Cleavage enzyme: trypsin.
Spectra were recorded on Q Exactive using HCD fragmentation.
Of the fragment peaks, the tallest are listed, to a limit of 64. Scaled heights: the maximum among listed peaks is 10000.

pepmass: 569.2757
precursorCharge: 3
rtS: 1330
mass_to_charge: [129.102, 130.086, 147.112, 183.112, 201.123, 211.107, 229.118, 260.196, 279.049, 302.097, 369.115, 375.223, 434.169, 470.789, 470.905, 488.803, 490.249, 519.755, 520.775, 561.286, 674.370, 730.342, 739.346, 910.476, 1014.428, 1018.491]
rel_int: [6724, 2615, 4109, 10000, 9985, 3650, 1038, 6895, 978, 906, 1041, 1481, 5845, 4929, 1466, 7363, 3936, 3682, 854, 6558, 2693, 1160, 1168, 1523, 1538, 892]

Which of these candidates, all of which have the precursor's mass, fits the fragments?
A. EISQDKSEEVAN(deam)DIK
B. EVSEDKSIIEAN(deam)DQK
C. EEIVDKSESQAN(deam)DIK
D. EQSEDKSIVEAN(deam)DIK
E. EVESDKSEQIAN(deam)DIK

Answer: E (EVESDKSEQIAN(deam)DIK).

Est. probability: 0.99
Peaks accounted for: 147.112 y(1); 260.196 y(2); 375.223 y(3); 490.249 y(4); 561.286 y(5); 674.370 y(6); 739.346 y(13)++; 229.118 b(2); 129.102 y(1)-H2O; 130.086 y(1)-NH3; 730.342 y(13)-H2O++; 211.107 b(2)-H2O; 1014.428 b(9)-H2O; 201.123 a(2); 302.097 int(AN(deam)D)